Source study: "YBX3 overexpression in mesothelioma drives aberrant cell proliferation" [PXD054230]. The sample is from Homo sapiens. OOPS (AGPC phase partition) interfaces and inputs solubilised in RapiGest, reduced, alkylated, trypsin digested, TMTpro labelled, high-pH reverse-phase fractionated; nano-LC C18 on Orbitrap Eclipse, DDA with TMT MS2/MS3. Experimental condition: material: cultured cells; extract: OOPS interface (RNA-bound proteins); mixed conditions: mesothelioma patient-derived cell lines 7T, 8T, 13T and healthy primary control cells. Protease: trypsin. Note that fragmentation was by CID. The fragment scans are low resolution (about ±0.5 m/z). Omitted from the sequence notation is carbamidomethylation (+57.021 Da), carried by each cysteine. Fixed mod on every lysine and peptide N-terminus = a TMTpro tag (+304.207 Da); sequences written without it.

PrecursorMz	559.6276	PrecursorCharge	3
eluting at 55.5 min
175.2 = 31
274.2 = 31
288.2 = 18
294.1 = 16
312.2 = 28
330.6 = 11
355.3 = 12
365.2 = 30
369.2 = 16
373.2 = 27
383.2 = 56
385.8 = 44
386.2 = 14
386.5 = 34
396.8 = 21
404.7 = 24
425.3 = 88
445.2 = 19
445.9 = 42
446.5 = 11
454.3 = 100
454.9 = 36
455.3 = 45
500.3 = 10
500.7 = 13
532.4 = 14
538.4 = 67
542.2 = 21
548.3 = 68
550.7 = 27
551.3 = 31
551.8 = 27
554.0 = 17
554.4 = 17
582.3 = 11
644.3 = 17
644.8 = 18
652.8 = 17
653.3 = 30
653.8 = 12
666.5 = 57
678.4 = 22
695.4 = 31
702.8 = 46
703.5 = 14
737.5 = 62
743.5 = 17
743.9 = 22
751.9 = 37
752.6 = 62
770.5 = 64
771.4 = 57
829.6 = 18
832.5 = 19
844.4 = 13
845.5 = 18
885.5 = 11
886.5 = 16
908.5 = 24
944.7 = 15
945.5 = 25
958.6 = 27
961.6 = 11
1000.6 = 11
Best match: GTSQNDPNWVVR, probability 0.90
Chemical formula: C66[13C]7H114N20[15N]2O23; Monoisotopic mass: 1675.8603 Da; Mass error: +0.4 ppm; Backbone bonds with an ion: 6 of 11; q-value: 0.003; Protein match: Thrombospondin-1 (THBS1, P07996); Protein's organism: Homo sapiens; Order not shown by the fragments: G1-Q4, P7-W9
Peak labels: 175.2 y1, 274.2 y2, 373.2 y3, 770.5 y6, 385.8 y6++, 885.5 y7, 500.7 y8++, 678.4 b4, 454.3 b6++, 653.3 b9++, 702.8 b10++, 751.9 b11++, 355.3 y3-H2O, 532.4 b3-H2O, 445.2 b2-H2O or b6-H2O++, 554.0 parent-H2O+++